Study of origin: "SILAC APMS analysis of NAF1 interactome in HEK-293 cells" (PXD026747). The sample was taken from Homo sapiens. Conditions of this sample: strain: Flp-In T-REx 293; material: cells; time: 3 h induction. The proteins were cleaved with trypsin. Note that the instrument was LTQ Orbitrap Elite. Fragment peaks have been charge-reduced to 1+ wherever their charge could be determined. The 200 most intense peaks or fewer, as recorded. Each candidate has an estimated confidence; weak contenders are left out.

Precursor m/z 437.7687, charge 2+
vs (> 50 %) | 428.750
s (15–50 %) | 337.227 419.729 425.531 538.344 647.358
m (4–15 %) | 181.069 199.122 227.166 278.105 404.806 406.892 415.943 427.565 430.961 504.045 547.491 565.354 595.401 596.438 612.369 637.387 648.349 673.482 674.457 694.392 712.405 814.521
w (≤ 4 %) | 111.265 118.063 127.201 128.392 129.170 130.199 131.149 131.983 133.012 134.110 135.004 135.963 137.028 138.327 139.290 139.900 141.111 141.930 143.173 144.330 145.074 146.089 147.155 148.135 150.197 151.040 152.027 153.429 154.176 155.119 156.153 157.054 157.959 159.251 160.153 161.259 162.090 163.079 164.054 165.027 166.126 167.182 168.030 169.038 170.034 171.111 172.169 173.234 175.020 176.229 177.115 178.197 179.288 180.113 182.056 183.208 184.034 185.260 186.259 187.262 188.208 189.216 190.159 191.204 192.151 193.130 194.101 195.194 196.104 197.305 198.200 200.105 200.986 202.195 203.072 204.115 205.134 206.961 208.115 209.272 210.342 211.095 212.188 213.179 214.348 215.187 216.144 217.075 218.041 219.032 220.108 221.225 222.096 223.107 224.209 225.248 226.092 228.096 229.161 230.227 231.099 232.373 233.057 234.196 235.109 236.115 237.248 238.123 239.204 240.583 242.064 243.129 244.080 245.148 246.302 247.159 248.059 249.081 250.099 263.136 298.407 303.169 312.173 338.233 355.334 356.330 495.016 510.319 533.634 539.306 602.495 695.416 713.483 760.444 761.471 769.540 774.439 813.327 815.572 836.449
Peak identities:
- y3 +VGR[+6.0201], 337.227
- y6 +FVE, 712.405
- b5, 637.387
- b6 +G, 694.392
- precursor-18^2, 428.750
- y3 13C, 338.233
Assignment: R[+6.0201]FVEVGR[+6.0201]
Probability: 90%
Mods: a heavy SILAC label on R1 and a heavy SILAC label on R7
Elemental formula: C26[13C]12H63N13O10
Precursor mass error: +0.6 ppm
Matched intensity: 32%
Bonds covered: 4 of 6
From protein: Large ribosomal subunit protein eL14 (RPL14, P50914)
Location: 5-11
Taxon: Homo sapiens
Order taken from the database: F2-E4